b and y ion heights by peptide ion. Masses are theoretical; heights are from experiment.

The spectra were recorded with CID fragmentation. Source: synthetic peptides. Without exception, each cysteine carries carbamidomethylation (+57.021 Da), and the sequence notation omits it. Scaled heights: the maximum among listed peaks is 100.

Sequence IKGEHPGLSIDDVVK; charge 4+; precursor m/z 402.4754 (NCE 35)
* 147.113  5% [y1+]
* 150.108  1% [b3++]
* 173.128  2% [y3++]
* 189.108  1% [b5+++]
* 221.459  1% [b6+++]
* 230.642  9% [y4++]
* 240.466  1% [b7+++]
* 242.186  1% [b2+]
* 246.181  32% [y2+]
* 278.161  1% [b8+++]
* 283.158  1% [b5++]
* 288.155  27% [y5++]
* 307.171  16% [b9+++]
* 331.685  1% [b6++]
* 344.697  1% [y6++]
* 344.866  15% [b10+++]
* 345.250  15% [y3+]
* 360.195  4% [b7++]
* 383.208  62% [b11+++]
* 393.884  53% [y11+++]
* 416.737  5% [b8++]
* 421.551  13% [b12+++]
* 428.250  1% [b4+]
* 444.755  1% [y8++]
* 454.574  14% [b13+++]
* 455.905  1% [y13+++]
* 460.253  100% [b9++]
* 460.277  100% [y4+]
* 487.596  5% [b14+++]
* 498.603  2% [y14+++]
* 516.795  34% [b10++]
* 521.793  1% [y10++]
* 565.309  2% [b5+]
* 574.309  18% [b11++]
* 575.304  40% [y5+]
* 590.322  1% [y11++]
* 631.822  24% [b12++]
* 681.357  4% [b13++]
* 688.388  1% [y6+]
* 719.383  1% [b7+]
* 747.402  1% [y14++]
* 919.500  1% [b9+]

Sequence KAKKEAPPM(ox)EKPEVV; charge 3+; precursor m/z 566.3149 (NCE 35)
* 200.139  2% [b2+]
* 217.155  6% [y2+]
* 228.668  1% [b4++]
* 286.176  1% [y5++]
* 293.190  1% [b5++]
* 328.234  7% [b3+]
* 328.708  7% [b6++]
* 346.197  1% [y3+]
* 350.697  1% [y6++]
* 377.235  25% [b7++]
* 424.215  1% [y7++]
* 425.761  9% [b8++]
* 443.250  7% [y4+]
* 456.329  4% [b4+]
* 472.742  8% [y8++]
* 499.279  13% [b9++]
* 521.268  93% [y9++]
* 556.786  2% [y10++]
* 571.345  2% [y5+]
* 585.372  2% [b5+]
* 621.308  2% [y11++]
* 627.847  11% [b11++]
* 656.409  42% [b6+]
* 676.374  5% [b12++]
* 685.355  14% [y12++]
* 700.388  13% [y6+]
* 740.895  42% [b13++]
* 749.403  31% [y13++]
* 753.462  13% [b7+]
* 784.921  53% [y14++]
* 790.429  100% [b14++]
* 847.423  7% [y7+]
* 850.515  1% [b8+]
* 944.476  21% [y8+]
* 997.550  1% [b9+]
* 1041.529  5% [y9+]
* 1112.566  2% [y10+]
* 1126.593  3% [b10+]
* 1241.608  1% [y11+]
* 1254.688  1% [b11+]
* 1369.703  1% [y12+]

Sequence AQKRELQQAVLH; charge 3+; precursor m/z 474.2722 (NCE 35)
* 156.077  41% [y1+]
* 200.103  10% [b2+]
* 220.137  1% [y4++]
* 269.161  12% [y2+]
* 284.166  2% [y5++]
* 307.174  2% [b5++]
* 328.198  2% [b3+]
* 348.195  1% [y6++]
* 363.716  6% [b6++]
* 368.229  7% [y3+]
* 427.746  10% [b7++]
* 439.266  22% [y4+]
* 469.259  1% [y8++]
* 484.299  6% [b4+]
* 491.775  8% [b8++]
* 527.294  24% [b9++]
* 547.309  16% [y9++]
* 567.325  19% [y5+]
* 576.828  55% [b10++]
* 611.357  89% [y10++]
* 613.342  6% [b5+]
* 633.370  100% [b11++]
* 675.386  2% [y11++]
* 695.383  3% [y6+]
* 726.426  7% [b6+]
* 808.468  1% [y7+]
* 854.484  6% [b7+]
* 937.510  1% [y8+]
* 982.543  1% [b8+]
* 1053.580  1% [b9+]
* 1093.611  1% [y9+]
* 1152.648  1% [b10+]

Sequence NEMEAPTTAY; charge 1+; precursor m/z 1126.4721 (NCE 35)
* 354.166  1% [y3+]
* 375.133  2% [b3+]
* 455.214  1% [y4+]
* 504.176  2% [b4+]
* 552.266  100% [y5+]
* 575.213  10% [b5+]
* 623.304  27% [y6+]
* 672.266  2% [b6+]
* 752.346  4% [y7+]
* 773.313  6% [b7+]
* 874.361  35% [b8+]
* 883.387  9% [y8+]
* 945.398  95% [b9+]
* 1012.429  1% [y9+]

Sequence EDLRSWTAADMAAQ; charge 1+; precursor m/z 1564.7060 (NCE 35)
* 514.262  1% [b4+]
* 601.294  1% [b5+]
* 606.255  1% [y6+]
* 787.373  1% [b6+]
* 888.421  1% [b7+]
* 959.458  1% [b8+]
* 964.419  1% [y9+]
* 1030.495  1% [b9+]
* 1145.522  28% [b10+]
* 1207.552  1% [y11+]
* 1276.563  2% [b11+]
* 1320.636  100% [y12+]
* 1347.600  1% [b12+]
* 1418.637  6% [b13+]
* 1435.663  4% [y13+]

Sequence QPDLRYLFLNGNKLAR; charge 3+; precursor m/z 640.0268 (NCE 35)
* 180.124  1% [y3++]
* 226.119  2% [b2+]
* 244.171  1% [y4++]
* 246.156  3% [y2+]
* 301.193  3% [y5++]
* 329.703  7% [y6++]
* 341.146  1% [b3+]
* 359.240  13% [y3+]
* 386.725  10% [y7++]
* 387.201  5% [b6++]
* 443.267  13% [y8++]
* 443.743  13% [b7++]
* 454.230  2% [b4+]
* 487.335  10% [y4+]
* 516.801  9% [y9++]
* 517.277  7% [b8++]
* 573.343  20% [y10++]
* 601.378  16% [y5+]
* 610.331  6% [b5+]
* 630.840  27% [b10++]
* 654.875  12% [y11++]
* 658.399  24% [y6+]
* 659.351  11% [b11++]
* 716.373  5% [b12++]
* 732.925  4% [y12++]
* 772.442  42% [y7+]
* 773.394  24% [b6+]
* 780.420  3% [b13++]
* 789.467  57% [y13++]
* 836.962  4% [b14++]
* 846.981  100% [y14++]
* 872.481  12% [b15++]
* 885.526  16% [y8+]
* 886.478  9% [b7+]
* 895.507  8% [y15++]
* 1032.595  7% [y9+]
* 1033.547  6% [b8+]
* 1145.679  1% [y10+]
* 1146.631  1% [b9+]
* 1308.742  1% [y11+]
* 1317.695  1% [b11+]

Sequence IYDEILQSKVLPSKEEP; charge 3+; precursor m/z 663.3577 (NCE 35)
* 245.113  1% [y2+]
* 277.155  4% [b2+]
* 343.671  22% [y6++]
* 374.156  1% [y3+]
* 392.182  2% [b3+]
* 400.213  11% [y7++]
* 502.251  4% [y4+]
* 513.795  4% [y9++]
* 521.224  4% [b4+]
* 545.793  16% [b9++]
* 557.311  8% [y10++]
* 589.283  12% [y5+]
* 595.327  41% [b10++]
* 621.340  19% [y11++]
* 634.308  17% [b5+]
* 651.869  29% [b11++]
* 677.882  7% [y12++]
* 686.336  100% [y6+]
* 700.395  2% [b12++]
* 734.424  8% [y13++]
* 743.911  3% [b13++]
* 747.392  7% [b6+]
* 799.420  26% [y7+]
* 856.459  60% [y15++]
* 872.480  3% [b15++]
* 875.451  5% [b7+]
* 898.488  12% [y8+]
* 937.001  64% [b16++]
* 937.991  36% [y16++]
* 962.483  1% [b8+]
* 1026.583  2% [y9+]
* 1090.578  7% [b9+]
* 1113.615  1% [y10+]
* 1189.646  18% [b10+]
* 1302.730  6% [b11+]

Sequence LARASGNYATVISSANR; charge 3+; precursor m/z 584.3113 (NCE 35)
* 175.119  3% [y1+]
* 185.128  3% [b2+]
* 224.119  1% [y4++]
* 250.153  1% [b5++]
* 289.162  12% [y2+]
* 324.177  6% [y6++]
* 341.230  3% [b3+]
* 360.199  33% [y3+]
* 373.711  5% [y7++]
* 412.267  5% [b4+]
* 417.217  7% [b8++]
* 424.235  11% [y8++]
* 447.231  61% [y4+]
* 452.735  20% [b9++]
* 459.754  2% [y9++]
* 499.299  13% [b5+]
* 503.259  27% [b10++]
* 534.263  100% [y5+]
* 541.285  3% [y10++]
* 552.793  82% [b11++]
* 556.320  25% [b6+]
* 598.307  1% [y11++]
* 609.336  80% [b12++]
* 626.818  4% [y12++]
* 647.347  96% [y6+]
* 652.852  72% [b13++]
* 670.334  6% [y13++]
* 670.363  6% [b7+]
* 696.367  21% [b14++]
* 705.852  2% [y14++]
* 731.886  9% [b15++]
* 746.416  20% [y7+]
* 788.908  10% [b16++]
* 833.426  2% [b8+]
* 847.463  14% [y8+]
* 904.464  8% [b9+]
* 918.500  1% [y9+]
* 1005.511  4% [b10+]
* 1104.580  6% [b11+]
* 1304.696  1% [b13+]